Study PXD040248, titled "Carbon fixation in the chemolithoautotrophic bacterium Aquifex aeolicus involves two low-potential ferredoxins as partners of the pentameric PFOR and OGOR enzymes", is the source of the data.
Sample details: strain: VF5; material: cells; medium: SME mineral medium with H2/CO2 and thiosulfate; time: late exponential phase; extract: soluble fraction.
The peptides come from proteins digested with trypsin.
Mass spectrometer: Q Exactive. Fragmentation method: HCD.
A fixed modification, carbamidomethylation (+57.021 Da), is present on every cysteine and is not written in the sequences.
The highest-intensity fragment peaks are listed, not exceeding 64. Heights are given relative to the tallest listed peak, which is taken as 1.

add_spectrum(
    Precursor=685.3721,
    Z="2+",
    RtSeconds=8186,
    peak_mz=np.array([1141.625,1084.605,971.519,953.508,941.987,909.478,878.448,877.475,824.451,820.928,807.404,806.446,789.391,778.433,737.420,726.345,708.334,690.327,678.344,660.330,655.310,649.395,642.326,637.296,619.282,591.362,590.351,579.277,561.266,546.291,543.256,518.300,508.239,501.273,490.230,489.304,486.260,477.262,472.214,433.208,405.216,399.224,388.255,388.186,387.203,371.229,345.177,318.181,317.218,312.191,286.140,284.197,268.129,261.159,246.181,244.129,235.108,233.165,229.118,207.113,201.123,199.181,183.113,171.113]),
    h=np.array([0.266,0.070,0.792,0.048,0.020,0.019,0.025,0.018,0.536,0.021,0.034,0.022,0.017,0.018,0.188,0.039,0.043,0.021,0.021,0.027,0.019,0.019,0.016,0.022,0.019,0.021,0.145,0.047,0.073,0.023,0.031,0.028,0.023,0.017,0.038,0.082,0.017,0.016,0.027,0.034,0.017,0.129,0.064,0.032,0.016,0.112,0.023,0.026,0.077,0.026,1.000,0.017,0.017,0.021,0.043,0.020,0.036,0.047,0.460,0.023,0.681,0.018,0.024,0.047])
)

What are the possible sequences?
DLGLFSFTTAAVK
ID confidence: near certain, 99%
Runners-up: none in contention

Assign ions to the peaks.
246.181	y(2)
317.218	y(3)
388.255	y(4)
489.304	y(5)
590.351	y(6)
737.420	y(7)
824.451	y(8)
971.519	y(9)
486.260	y(9)++
1084.605	y(10)
1141.625	y(11)
229.118	b(2)
286.140	b(3)
399.224	b(4)
546.291	b(5)
371.229	y(4)-NH3
806.446	y(8)-H2O
953.508	y(9)-H2O
477.262	y(9)-H2O++
268.129	b(3)-H2O
201.123	a(2)
518.300	a(5)
171.113	int(LG)
207.113	int(FS-CO)
233.165	int(LF-CO)
235.108	int(FS)
244.129	int(TAA)
261.159	int(LF)
284.197	int(LGL)
318.181	int(GLF)
345.177	int(TTAA)
405.216	int(GLFS)